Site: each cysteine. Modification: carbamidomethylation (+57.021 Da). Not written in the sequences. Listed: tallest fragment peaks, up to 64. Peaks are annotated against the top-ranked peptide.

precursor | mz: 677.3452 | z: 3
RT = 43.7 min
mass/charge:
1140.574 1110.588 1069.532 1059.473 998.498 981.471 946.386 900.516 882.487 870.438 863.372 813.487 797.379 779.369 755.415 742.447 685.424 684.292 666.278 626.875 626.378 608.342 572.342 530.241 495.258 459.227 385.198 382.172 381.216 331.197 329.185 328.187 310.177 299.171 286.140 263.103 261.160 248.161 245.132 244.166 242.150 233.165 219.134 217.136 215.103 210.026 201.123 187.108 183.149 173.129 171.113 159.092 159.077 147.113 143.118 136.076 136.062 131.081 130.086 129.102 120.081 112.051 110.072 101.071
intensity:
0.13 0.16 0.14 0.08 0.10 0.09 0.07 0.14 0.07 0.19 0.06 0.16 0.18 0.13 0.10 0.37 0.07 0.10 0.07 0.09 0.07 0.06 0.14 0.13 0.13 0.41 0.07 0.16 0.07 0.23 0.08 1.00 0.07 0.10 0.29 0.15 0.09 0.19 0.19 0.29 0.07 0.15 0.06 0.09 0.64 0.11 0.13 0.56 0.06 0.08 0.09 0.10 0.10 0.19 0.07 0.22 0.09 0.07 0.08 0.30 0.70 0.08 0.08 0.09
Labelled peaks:
147.113,y1 +K
244.166,y2 +P
331.197,y3 +S
572.342,y5 +QL
685.424,y6 +I
742.447,y7 +G
813.487,y8 +A
900.516,y9 +S
171.113,b2 +LG
286.140,b3 +D
684.292,b7
797.379,b8 +I
1059.473,b10 +FD
530.241,b10++
129.102,y1-H2O
130.086,y1-NH3
666.278,b7-H2O
779.369,b8-H2O
143.118,a2
242.150,int(AGI)
299.171,int(GIQ)
329.185,int(QLS)
101.071,Q immonium
110.072,H immonium
120.081,F immonium
Top candidate: LGDSHSSIFDASAGIQLSPK [secure, 99%]
Modifications: none
Theoretical neutral mass: 2029.0116 Da
Matched intensity: 40%
Cleavages seen: 13 of 19
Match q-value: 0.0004
Protein match: Glyceraldehyde-3-phosphate dehydrogenase 3 (TDH3, P00359)
Protein's organism: Saccharomyces cerevisiae
Neutral mass: 2029.014 Da
Termini: one end was not made by the enzyme

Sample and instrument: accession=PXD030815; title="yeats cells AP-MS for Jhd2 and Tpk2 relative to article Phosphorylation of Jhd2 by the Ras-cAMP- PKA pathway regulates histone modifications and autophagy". Derived from Saccharomyces cerevisiae. Experimental condition: material: affinity-purified protein complexes from cell lysate; medium: YPD rich medium; time: grown to OD600 1.0; extract: anti-FLAG or IgG bead affinity purification, on-bead trypsin digest. Peptides were generated by digestion with trypsin. Mass spectrometer: Q Exactive HF. Fragmentation method: HCD.